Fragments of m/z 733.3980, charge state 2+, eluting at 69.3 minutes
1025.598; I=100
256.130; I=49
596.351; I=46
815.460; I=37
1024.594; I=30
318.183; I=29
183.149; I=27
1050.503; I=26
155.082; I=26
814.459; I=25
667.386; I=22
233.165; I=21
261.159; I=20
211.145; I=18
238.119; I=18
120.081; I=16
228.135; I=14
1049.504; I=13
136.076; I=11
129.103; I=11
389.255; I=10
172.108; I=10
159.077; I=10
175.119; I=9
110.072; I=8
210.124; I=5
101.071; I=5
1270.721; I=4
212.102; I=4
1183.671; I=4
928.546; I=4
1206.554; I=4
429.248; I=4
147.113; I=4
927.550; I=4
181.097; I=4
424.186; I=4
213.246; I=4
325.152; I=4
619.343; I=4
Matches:
#1 DAPGTPIFAPPGVAR (probable)
Molecular formula: C67H104N18O19
Calculated mass: 1464.7725 Da
Precursor mass error: +6.1 ppm
Explained intensity: 35%
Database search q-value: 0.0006
Precursor neutral mass: 1464.781 Da
Residues the ladder does not order: D1-T5, P10-A14
Annotated peaks:
mz,ion
175.119,y1
596.351,y6
667.386,y7
814.459,y8
927.550,y9
1024.594,y10
424.186,b5-H2O
159.077,a2
256.130,a3
228.135,internal GVA
429.248,internal PIFA
120.081,F immonium
928.546,y9 iso1

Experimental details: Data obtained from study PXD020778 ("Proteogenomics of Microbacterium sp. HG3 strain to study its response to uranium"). Sample origin: Microbacterium sp. Conditions of this sample: strain: HG3. Protease for the digest: trypsin. These spectra were measured on Q Exactive HF.